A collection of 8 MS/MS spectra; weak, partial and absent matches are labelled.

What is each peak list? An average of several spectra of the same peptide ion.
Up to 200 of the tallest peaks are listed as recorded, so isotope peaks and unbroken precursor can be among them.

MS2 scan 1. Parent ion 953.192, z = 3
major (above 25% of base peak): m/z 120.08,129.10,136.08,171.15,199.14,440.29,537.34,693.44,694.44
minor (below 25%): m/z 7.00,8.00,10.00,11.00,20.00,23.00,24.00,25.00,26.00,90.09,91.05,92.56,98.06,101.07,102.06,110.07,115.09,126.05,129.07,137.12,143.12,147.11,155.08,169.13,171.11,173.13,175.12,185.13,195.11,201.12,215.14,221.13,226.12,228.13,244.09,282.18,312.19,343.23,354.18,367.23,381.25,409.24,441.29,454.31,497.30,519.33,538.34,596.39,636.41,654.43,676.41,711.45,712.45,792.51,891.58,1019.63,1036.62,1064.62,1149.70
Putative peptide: RVVVSLGPQGALGVDSENCIQVVPPPVK
Match confidence: highly likely
Other candidates: -
Molecular formula: C126H213N35O38S
Species: Escherichia coli
Residues the ladder does not order: R1-V4, S5-L6, P8-G10, L12-V22, P26-V27
Assigned peaks: 101.07 = imm. Q, 102.06 = imm. E, 120.08 = b2-NH3^2, 129.10 = y1-H2O, 147.11 = y1, 343.23 = y3, 354.18 = internal-PQGA, 440.29 = y4, 441.29 = y4 13C, 454.31 = b4, 497.30 = b10^2, 537.34 = y5, 538.34 = y5 13C, 636.41 = y6, 654.43 = b6, 693.44 = b7-H2O, 694.44 = b7-H2O 13C, 711.45 = b7, 712.45 = b7 13C, 1036.62 = a11, 1064.62 = b11

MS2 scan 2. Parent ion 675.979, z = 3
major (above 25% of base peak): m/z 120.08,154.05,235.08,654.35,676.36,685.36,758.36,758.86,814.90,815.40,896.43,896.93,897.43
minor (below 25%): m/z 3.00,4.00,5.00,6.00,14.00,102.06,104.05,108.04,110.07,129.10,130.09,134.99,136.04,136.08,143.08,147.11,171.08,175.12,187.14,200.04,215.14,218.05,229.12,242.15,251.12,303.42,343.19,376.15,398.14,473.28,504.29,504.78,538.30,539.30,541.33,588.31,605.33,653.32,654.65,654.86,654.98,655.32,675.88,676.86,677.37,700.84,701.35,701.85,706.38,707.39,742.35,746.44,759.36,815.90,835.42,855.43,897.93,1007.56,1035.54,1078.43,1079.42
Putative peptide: SM[Oxidation]YIDSLREFDDYLSR
Match confidence: highly likely
Other candidates: -
Molecular formula: C88H132N22O31S
Residues the ladder does not order: S1-M2, S6-D11, Y13-S15
Assigned peaks: 102.06 = imm. E, 104.05 = imm. M, 120.08 = imm. F, 136.08 = imm. Y, 171.08 = b2-CH4SO, 175.12 = y1, 229.12 = internal-ID, 235.08 = b2, 398.14 = b3, 538.30 = y4, 539.30 = y4 13C, 653.32 = y5, 654.65 = prec-CH4SO^3, 654.98 = prec-CH4SO^3 13C, 655.32 = prec-CH4SO^3 13C2, 700.84 = y11^2, 701.35 = y11^2 13C, 701.85 = y11^2 13C2, 758.36 = y12^2, 758.86 = y12^2 13C, 759.36 = y12^2 13C2, 814.90 = y13^2, 815.40 = y13^2 13C, 815.90 = y13^2 13C2, 896.43 = y14^2, 896.93 = y14^2 13C, 897.43 = y14^2 13C2, 897.93 = y14^2 13C3

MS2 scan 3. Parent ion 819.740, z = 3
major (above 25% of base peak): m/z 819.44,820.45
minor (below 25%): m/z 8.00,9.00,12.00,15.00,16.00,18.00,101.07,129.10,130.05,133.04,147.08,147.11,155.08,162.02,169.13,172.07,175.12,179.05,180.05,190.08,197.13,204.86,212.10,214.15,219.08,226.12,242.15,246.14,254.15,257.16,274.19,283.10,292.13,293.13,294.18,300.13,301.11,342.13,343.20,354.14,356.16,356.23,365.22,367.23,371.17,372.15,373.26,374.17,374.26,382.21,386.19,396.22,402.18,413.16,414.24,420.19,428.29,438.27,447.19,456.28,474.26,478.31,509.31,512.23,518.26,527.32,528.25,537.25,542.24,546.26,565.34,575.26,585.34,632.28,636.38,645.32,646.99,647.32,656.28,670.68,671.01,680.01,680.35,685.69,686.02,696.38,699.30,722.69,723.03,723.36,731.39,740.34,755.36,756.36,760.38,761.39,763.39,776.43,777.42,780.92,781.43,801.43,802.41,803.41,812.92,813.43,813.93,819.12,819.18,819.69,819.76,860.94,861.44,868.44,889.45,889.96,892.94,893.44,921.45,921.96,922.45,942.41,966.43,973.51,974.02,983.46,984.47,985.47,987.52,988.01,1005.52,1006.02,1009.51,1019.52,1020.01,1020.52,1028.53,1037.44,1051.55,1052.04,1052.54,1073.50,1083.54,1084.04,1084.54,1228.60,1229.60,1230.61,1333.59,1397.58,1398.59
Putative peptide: RM[Oxidation]EAAGKPTDKPNLVC[Carbamidomethyl]GPVQIC[Carbamidomethyl]
Match confidence: almost certain
Other candidates: -
Molecular formula: C102H173N31O33S3
Residues the ladder does not order: R1-A5, P8-D10, K11-L14, P18-V19
Assigned peaks: 101.07 = imm. Q, 133.04 = imm. C(cam), 179.05 = y1, 180.05 = y1 13C, 254.15 = internal-GPV, 257.16 = internal-AGK, 292.13 = y2, 293.13 = y2 13C, 382.21 = internal-GPVQ, 402.18 = y3-H2O, 420.19 = y3, 438.27 = internal-PVQI, 528.25 = b10-H2O^2, 537.25 = b10^2, 575.26 = b5, 632.28 = b6, 696.38 = b7-CH4SO, 760.38 = b7, 761.39 = b7 13C, 763.39 = b14^2, 812.92 = b15^2, 813.43 = b15^2 13C, 813.93 = b15^2 13C2, 892.94 = b16^2, 893.44 = b16^2 13C, 921.45 = b17^2, 921.96 = b17^2 13C, 922.45 = b17^2 13C2, 1009.51 = b10-CH4SO, 1019.52 = b19^2, 1020.01 = b19^2 13C, 1020.52 = b19^2 13C2, 1073.50 = b10, 1083.54 = b20^2, 1084.04 = b20^2 13C, 1084.54 = b20^2 13C2

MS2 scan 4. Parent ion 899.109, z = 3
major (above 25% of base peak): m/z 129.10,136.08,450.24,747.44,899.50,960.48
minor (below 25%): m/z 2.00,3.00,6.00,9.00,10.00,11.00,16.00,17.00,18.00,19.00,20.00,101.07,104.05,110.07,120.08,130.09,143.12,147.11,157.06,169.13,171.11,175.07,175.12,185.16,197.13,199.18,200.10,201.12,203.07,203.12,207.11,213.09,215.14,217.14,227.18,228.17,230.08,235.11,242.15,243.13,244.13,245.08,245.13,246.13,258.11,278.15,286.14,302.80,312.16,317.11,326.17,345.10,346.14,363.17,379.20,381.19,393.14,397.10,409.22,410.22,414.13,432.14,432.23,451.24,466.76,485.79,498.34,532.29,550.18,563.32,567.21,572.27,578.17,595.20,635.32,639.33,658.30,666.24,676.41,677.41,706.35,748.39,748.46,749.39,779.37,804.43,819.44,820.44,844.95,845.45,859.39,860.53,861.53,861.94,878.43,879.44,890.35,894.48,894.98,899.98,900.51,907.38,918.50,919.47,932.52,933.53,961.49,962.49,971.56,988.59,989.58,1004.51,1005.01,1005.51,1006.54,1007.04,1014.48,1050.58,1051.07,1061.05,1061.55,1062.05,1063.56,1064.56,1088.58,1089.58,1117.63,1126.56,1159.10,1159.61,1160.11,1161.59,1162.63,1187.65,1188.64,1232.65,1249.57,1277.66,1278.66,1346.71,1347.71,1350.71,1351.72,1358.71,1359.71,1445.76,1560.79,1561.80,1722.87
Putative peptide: SDNDYAQLVKDVN[Deamidated]DEQLALIATMK
Match confidence: highly likely
Other candidates: SDNDYAQ[Deamidated]LVKDVNDEQLALIATMK [less likely]
The peaks do not settle the modification site.
Molecular formula: C115H187N29O43S
Species: Escherichia coli
Residues the ladder does not order: S1-D2, Q7-L8, V9-D11, V12-N13
Assigned peaks for the first candidate: 101.07 = imm. Q, 104.05 = imm. M, 129.10 = y1-H2O, 130.09 = y1-NH3, 136.08 = imm. Y, 147.11 = y1, 175.07 = a2, 203.07 = b2, 278.15 = y2, 317.11 = b3, 345.10 = internal-DND, 363.17 = internal-YAQ, 379.20 = y3, 393.14 = internal-NDY, 414.13 = b4-H2O, 432.14 = b4, 432.23 = y4-H2O, 450.24 = y4, 451.24 = y4 13C, 485.79 = y9-H2O^2, 563.32 = y5, 567.21 = a5, 578.17 = b5-NH3, 595.20 = b5, 666.24 = b6, 676.41 = y6, 677.41 = y6 13C, 747.44 = y7, 748.46 = y7 13C, 860.53 = y8, 861.53 = y8 13C, 890.35 = b8-NH3, 907.38 = b8, 971.56 = y9-NH3, 988.59 = y9, 989.58 = y9 13C, 1006.54 = y18-H2O^2, 1007.04 = y18-H2O^2 13C, 1117.63 = y10, 1232.65 = y11, 1249.57 = b11

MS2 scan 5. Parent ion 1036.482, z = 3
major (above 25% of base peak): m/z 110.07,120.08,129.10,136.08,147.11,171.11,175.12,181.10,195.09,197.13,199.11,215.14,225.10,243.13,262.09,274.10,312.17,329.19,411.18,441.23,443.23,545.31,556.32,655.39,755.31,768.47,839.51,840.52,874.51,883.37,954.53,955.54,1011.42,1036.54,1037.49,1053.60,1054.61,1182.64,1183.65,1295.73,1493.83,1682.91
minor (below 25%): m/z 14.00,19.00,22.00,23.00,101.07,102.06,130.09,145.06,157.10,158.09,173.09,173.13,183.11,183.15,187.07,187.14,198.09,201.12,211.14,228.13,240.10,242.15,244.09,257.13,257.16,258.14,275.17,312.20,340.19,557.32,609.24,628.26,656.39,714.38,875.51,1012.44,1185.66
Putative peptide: SHWSEQQQNN[Deamidated]DN[Deamidated]GSPTLEVDALVLNPGR
Match confidence: about even
Other candidates: SHWSEQQQN[Deamidated]NDN[Deamidated]GSPTLEVDALVLNPGR [about even]; SHWSEQQQN[Deamidated]N[Deamidated]DNGSPTLEVDALVLNPGR [less likely]
The peaks do not settle the modification site.
Species: Escherichia coli
Assigned peaks for the first candidate: 101.07 = imm. Q, 102.06 = imm. E, 110.07 = imm. H, 145.06 = internal-GS, 158.09 = y1-NH3, 171.11 = internal-PT-CO, 175.12 = y1, 181.10 = internal-PT-H2O, 187.07 = internal-DA, 187.14 = internal-TL-CO, 197.13 = internal-TL-H2O, 199.11 = internal-PT, 215.14 = internal-TL, 225.10 = b2, 228.13 = internal-LN, 243.13 = internal-LE, 257.13 = internal-QQ, 312.17 = y3-NH3, 312.20 = internal-PTL, 329.19 = y3, 411.18 = b3, 441.23 = internal-PTLE, 443.23 = y4, 556.32 = y5, 557.32 = y5 13C, 609.24 = b5-H2O, 655.39 = y6, 656.39 = y6 13C, 755.31 = b6, 768.47 = y7, 839.51 = y8, 840.52 = y8 13C, 883.37 = b7, 954.53 = y9, 955.54 = y9 13C, 1011.42 = b8, 1012.44 = b8 13C, 1053.60 = y10, 1054.61 = y10 13C, 1182.64 = y11, 1183.65 = y11 13C, 1295.73 = y12, 1493.83 = y14

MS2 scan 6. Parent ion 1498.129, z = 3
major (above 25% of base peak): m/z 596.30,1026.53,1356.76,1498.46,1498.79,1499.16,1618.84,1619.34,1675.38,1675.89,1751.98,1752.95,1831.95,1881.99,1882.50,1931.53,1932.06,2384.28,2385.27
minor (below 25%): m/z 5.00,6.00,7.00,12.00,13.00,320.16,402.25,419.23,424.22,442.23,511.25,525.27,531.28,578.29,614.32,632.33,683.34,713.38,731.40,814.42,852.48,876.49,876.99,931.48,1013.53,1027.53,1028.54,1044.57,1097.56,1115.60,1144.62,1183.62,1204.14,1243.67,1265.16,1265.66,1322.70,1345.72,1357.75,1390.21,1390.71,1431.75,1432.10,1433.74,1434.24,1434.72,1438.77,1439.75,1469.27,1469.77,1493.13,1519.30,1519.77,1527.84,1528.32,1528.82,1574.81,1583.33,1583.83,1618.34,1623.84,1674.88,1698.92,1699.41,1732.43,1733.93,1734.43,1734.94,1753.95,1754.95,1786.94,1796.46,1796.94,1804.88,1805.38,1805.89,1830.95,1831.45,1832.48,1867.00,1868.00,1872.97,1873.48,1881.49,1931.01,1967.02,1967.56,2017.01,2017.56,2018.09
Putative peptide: SISTATAVTAQIIAQVASHIYGGTTINRIDEVLAPFVTASYNK
Match confidence: highly likely
Other candidates: -
Molecular formula: C200H323N53O64
Species: Escherichia coli
Residues the ladder does not order: S1-A5, T6-A7, A10-I12, A14-V16, H19-I20, G22-D30, E31-L33, P35-V37, T38-A39, Y41-K43
Assigned peaks: 419.23 = internal-FVTA, 424.22 = y3, 442.23 = b5-H2O, 511.25 = y4, 614.32 = b7-H2O, 632.33 = b7, 683.34 = y6, 713.38 = b8-H2O, 731.40 = b8, 814.42 = b9-H2O, 1013.53 = b11-H2O, 1026.53 = y9, 1027.53 = y9 13C, 1028.54 = y9 13C2, 1097.56 = y10, 1144.62 = b12, 1183.62 = y22^2, 1265.16 = y23^2, 1265.66 = y23^2 13C, 1390.21 = y25^2, 1390.71 = y25^2 13C, 1433.74 = y26^2, 1434.24 = y26^2 13C, 1434.72 = y26^2 13C2, 1438.77 = y13, 1439.75 = b15-NH3, 1469.27 = y27^2, 1469.77 = y27^2 13C, 1519.30 = b30-NH3^2, 1527.84 = b30^2, 1528.32 = b30^2 13C, 1528.82 = b30^2 13C2, 1583.33 = b31-H2O^2, 1583.83 = b31-H2O^2 13C, 1618.34 = y30^2, 1618.84 = y30^2 13C, 1619.34 = y30^2 13C2, 1674.88 = y31^2, 1675.38 = y31^2 13C, 1675.89 = y31^2 13C2, 1733.93 = b34^2, 1734.43 = b34^2 13C, 1734.94 = b34^2 13C2, 1786.94 = y33-NH3^2, 1830.95 = y34^2, 1831.45 = y34^2 13C, 1831.95 = y34^2 13C2, 1872.97 = y35-NH3^2, 1873.48 = y35-NH3^2 13C, 1881.49 = y35^2, 1881.99 = y35^2 13C, 1882.50 = y35^2 13C2, 1931.01 = y36^2, 1931.53 = y36^2 13C, 1932.06 = y36^2 13C2, 2017.01 = y38^2

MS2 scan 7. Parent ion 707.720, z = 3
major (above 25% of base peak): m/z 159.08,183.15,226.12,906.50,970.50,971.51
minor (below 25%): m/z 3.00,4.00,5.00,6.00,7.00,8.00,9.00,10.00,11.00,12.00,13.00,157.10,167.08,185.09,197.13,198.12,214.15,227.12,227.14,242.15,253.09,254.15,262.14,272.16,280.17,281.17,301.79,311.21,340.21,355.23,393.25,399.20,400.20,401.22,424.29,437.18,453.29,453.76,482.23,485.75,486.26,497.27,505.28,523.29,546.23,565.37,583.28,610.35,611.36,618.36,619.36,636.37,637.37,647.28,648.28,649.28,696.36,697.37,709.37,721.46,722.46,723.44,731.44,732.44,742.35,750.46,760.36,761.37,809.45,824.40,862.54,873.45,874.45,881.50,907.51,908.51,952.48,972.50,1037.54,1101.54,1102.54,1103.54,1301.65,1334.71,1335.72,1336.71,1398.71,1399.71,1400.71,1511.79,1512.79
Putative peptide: SALPQILPSLMPLITM[Oxidation]HDK
Match confidence: almost certain
Other candidates: -
Molecular formula: C95H161N23O27S2
Residues the ladder does not order: S1-A2, P4-Q5, S9-L10, D18-K19
Assigned peaks: 159.08 = b2, 254.15 = b3-H2O, 262.14 = y2, 272.16 = b3, 355.23 = internal-QIL, 399.20 = y3, 400.20 = y3 13C, 453.76 = y8-CH4SO^2, 482.23 = y4-CH4SO, 485.75 = y8^2, 486.26 = y8^2 13C, 497.27 = b5, 546.23 = y4, 583.28 = y5-CH4SO, 610.35 = b6, 611.36 = b6 13C, 636.37 = internal-PQILPS, 637.37 = internal-PQILPS 13C, 647.28 = y5, 648.28 = y5 13C, 649.28 = y5 13C2, 696.36 = y6-CH4SO, 697.37 = y6-CH4SO 13C, 709.37 = internal-PLITM[Oxidation]H, 723.44 = b7, 742.35 = y6-H2O, 760.36 = y6, 761.37 = y6 13C, 809.45 = y7-CH4SO, 873.45 = y7, 874.45 = y7 13C, 906.50 = y8-CH4SO, 907.51 = y8-CH4SO 13C, 908.51 = y8-CH4SO 13C2, 952.48 = y8-H2O, 970.50 = y8, 971.51 = y8 13C, 972.50 = y8 13C2, 1037.54 = y9-CH4SO, 1101.54 = y9, 1102.54 = y9 13C, 1103.54 = y9 13C2, 1301.65 = y11, 1334.71 = y12-CH4SO, 1335.72 = y12-CH4SO 13C, 1336.71 = y12-CH4SO 13C2, 1398.71 = y12, 1399.71 = y12 13C, 1400.71 = y12 13C2, 1511.79 = y13, 1512.79 = y13 13C

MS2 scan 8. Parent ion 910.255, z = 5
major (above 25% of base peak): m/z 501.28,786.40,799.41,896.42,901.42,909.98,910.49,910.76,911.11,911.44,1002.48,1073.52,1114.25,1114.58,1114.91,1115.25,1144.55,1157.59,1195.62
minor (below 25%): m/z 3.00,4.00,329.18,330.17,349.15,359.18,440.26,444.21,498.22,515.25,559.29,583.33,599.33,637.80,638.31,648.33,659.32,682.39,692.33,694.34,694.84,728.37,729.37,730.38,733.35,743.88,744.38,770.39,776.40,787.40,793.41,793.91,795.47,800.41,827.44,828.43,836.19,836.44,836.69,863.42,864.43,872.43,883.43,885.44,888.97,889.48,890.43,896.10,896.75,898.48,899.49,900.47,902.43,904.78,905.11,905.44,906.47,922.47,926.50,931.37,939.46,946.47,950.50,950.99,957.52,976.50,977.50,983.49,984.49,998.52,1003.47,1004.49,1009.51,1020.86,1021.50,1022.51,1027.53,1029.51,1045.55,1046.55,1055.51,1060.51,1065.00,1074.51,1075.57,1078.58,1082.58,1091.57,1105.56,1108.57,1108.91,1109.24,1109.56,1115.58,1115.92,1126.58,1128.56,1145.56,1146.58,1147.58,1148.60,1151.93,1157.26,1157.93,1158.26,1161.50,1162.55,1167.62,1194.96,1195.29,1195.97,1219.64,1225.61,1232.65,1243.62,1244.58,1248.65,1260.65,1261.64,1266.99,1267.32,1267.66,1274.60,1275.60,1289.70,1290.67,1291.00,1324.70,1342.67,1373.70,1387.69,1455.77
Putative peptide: SELNAYASQIEPALLIADRQHALFSGDDFLN[Deamidated]TFVAEHSSIR
Match confidence: more likely than not
Other candidates: SELN[Deamidated]AYASQIEPALLIADRQHALFSGDDFLNTFVAEHSSIR [less likely]; SELNAYASQIEPALLIADRQ[Deamidated]HALFSGDDFLNTFVAEHSSIR [less likely]
The peaks do not settle the modification site.
Assigned peaks for the first candidate: 329.18 = internal-SQI, 330.17 = b3, 349.15 = internal-NAY, 444.21 = b4, 498.22 = b5-NH3, 515.25 = b5, 599.33 = y5, 728.37 = y6, 799.41 = y7, 800.41 = y7 13C, 883.43 = y23^3, 896.42 = y16-NH3^2, 898.48 = y8, 899.49 = y8 13C, 939.46 = y17-H2O^2, 1009.51 = b28^3, 1020.86 = y27^3, 1027.53 = y9-H2O, 1045.55 = y9, 1046.55 = y9 13C, 1060.51 = b10-NH3, 1146.58 = y10, 1147.58 = y10 13C, 1148.60 = y10 13C2, 1157.59 = y31^3, 1157.93 = y31^3 13C, 1158.26 = y31^3 13C2, 1243.62 = y11-H2O, 1244.58 = y11-NH3, 1266.99 = y34^3, 1267.32 = y34^3 13C, 1267.66 = y34^3 13C2, 1290.67 = y35^3, 1291.00 = y35^3 13C

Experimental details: Sample from Escherichia coli. Fragmented using HCD.